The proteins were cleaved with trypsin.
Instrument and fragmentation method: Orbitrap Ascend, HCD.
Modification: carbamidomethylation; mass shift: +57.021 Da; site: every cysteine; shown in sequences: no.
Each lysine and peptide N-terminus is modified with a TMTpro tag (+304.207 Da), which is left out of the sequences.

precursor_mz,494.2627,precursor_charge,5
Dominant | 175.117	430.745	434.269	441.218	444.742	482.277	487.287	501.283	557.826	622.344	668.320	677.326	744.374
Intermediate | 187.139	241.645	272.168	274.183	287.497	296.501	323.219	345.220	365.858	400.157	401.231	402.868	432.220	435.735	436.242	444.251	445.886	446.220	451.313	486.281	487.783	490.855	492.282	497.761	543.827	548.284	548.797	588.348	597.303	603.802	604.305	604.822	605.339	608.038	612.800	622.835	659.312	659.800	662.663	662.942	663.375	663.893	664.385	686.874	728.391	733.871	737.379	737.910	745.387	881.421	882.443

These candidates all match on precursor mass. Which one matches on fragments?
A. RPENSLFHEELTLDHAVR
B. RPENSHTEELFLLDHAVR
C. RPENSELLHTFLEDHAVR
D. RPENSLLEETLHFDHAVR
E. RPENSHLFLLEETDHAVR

RPENSLLEETLHFDHAVR, listed as D.

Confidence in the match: confident, 98%
Peak assignments:
mz,ion
175.117,y1
274.183,y2
345.220,y3
482.277,y4
241.645,y4++
597.303,y5
744.374,y6
881.421,y7
441.218,y7++
497.761,y8++
548.284,y9++
365.858,y9+++
612.800,y10++
677.326,y11++
733.871,y12++
401.231,b4++
444.742,b5++
501.283,b6++
557.826,b7++
622.344,b8++
686.874,b9++
737.379,b10++
662.663,b14+++
432.220,y7-H2O++
603.802,y10-H2O++
668.320,y11-H2O++
882.443,y15-NH3++
435.735,b5-H2O++
492.282,b6-H2O++
728.391,b10-H2O++
490.855,precursor-NH3^5
400.157,internal HFD
604.305,y10-H2O++ isotope